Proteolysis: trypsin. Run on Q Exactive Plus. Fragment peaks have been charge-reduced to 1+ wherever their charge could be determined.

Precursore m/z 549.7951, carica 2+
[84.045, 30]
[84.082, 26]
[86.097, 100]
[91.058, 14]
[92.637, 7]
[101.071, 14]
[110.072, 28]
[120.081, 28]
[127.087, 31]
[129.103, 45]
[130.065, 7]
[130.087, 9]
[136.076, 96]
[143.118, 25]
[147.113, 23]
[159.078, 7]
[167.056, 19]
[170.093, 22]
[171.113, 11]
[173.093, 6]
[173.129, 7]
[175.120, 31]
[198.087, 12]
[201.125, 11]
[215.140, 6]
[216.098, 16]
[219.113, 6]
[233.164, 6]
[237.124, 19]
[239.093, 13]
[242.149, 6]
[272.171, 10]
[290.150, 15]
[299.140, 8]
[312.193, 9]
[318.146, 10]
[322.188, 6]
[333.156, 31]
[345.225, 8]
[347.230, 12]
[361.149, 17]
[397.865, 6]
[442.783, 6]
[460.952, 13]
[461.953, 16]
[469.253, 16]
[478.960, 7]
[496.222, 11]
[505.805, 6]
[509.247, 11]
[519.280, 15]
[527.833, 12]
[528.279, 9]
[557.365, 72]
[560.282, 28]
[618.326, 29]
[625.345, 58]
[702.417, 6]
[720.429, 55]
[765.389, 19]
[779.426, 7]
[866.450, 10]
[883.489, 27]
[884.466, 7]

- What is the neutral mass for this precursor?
  Neutral mass: 1097.576 Da; formula: (m/z − 1.00728) × 2.

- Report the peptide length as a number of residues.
  Residue count: 10.

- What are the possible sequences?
    GGTYYPLTVK [confident]

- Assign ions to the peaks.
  {"y1": 147.113, "y3": 347.230, "y5": 557.365, "y6": 720.429, "y7": 883.489, "b3": 216.098, "y1-H2O": 129.103, "y1-NH3": 130.087, "y6-H2O": 702.417, "b3-H2O": 198.087, "b4-H2O": 361.149, "internal-PLT": 312.193, "K-NH3 immonium": 84.082, "L/I immonium": 86.097, "Y immonium": 136.076}

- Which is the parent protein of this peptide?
  Methylcrotonoyl-CoA carboxylase (ALP65_04268, A0A3M5EHF1), residues 204 to 213; the same sequence is also encoded elsewhere (other genes: 5).

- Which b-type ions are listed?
  b3.